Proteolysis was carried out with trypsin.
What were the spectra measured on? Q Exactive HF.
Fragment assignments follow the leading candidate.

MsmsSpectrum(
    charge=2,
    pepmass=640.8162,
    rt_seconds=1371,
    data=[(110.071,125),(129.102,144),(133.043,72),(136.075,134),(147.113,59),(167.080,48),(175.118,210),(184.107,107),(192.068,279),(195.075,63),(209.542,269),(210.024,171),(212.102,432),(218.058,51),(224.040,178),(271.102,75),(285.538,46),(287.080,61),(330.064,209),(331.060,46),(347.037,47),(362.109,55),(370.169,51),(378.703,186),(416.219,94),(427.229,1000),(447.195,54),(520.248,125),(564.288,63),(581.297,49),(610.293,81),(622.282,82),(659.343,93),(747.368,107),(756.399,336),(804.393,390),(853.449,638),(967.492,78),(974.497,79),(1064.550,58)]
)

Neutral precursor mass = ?
That works out to 1279.618 Da: (m/z − 1.00728) × 2.

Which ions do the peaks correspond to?
y1 = 175.118 | y6 = 659.343 | y7 = 756.399 | y7^2 = 378.703 | y8 = 853.449 | y8^2 = 427.229 | y9 = 967.492 | y10 = 1064.550 | b6 = 622.282 | internal PN-CO = 184.107 | internal PN = 212.102 | internal PNPPGG = 520.248

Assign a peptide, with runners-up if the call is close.
DTPNPPGGEIQR [almost certain]

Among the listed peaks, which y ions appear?
y1, y6, y7, y8, y9 and y10.

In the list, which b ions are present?
b6.

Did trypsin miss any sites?
Missed sites: 0.